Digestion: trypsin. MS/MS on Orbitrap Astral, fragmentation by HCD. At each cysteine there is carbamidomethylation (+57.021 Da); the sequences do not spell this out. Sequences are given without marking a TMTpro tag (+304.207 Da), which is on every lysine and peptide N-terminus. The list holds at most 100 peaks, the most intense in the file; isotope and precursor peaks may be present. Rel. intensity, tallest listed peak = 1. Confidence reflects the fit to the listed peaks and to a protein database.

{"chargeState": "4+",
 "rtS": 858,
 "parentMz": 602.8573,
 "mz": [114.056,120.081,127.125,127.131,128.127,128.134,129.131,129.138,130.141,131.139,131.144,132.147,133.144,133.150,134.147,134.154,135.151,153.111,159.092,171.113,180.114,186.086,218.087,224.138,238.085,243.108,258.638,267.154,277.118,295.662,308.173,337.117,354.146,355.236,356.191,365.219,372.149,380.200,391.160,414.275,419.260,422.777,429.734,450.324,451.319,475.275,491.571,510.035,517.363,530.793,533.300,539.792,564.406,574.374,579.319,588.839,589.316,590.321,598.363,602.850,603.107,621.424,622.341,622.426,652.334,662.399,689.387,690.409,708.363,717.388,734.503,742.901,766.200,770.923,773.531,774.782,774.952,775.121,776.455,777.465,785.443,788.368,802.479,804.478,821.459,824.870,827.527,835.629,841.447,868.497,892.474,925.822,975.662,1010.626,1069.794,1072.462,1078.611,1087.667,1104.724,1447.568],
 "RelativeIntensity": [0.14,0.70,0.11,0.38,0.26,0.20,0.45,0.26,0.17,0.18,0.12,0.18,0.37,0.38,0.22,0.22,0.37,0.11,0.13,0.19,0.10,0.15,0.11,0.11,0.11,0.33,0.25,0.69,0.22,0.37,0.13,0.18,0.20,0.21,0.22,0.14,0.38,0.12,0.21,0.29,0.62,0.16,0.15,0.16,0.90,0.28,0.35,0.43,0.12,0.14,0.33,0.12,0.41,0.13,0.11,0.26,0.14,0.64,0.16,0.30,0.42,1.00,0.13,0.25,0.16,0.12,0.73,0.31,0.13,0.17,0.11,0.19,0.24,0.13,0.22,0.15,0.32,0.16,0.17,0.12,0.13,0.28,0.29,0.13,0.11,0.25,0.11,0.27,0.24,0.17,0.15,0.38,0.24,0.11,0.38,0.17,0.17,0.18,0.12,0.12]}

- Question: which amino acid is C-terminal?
  Lysine, written K.

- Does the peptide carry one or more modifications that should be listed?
  No modification to report.

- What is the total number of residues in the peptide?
  Residue count: 16.

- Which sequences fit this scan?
  * NNGVLFENQLLQIGLK (confidence 0.99)

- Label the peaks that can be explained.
  451.319 y_1, 564.406 y_2, 621.424 y_3, 734.503 y_4, 975.662 y_6, 419.260 b_1, 533.300 b_2, 590.321 b_3, 689.387 b_4, 802.479 b_5, 785.443 b_5-NH3, 598.363 parent-H2O^4+, 355.236 internal QLL, 356.191 internal NQL, 372.149 internal ENQ, 391.160 internal FEN, 120.081 imm. F, 127.125 reporter, 127.131 reporter, 128.127 reporter, 128.134 reporter, 129.131 reporter, 129.138 reporter, 130.141 reporter, 131.139 reporter, 131.144 reporter, 132.147 reporter, 133.144 reporter, 133.150 reporter, 134.147 reporter, 134.154 reporter, 135.151 reporter, 622.426 y_3 isotope

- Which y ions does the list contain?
  y1, y2, y3, y4 and y6.

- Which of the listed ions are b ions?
  b1, b2, b3, b4 and b5.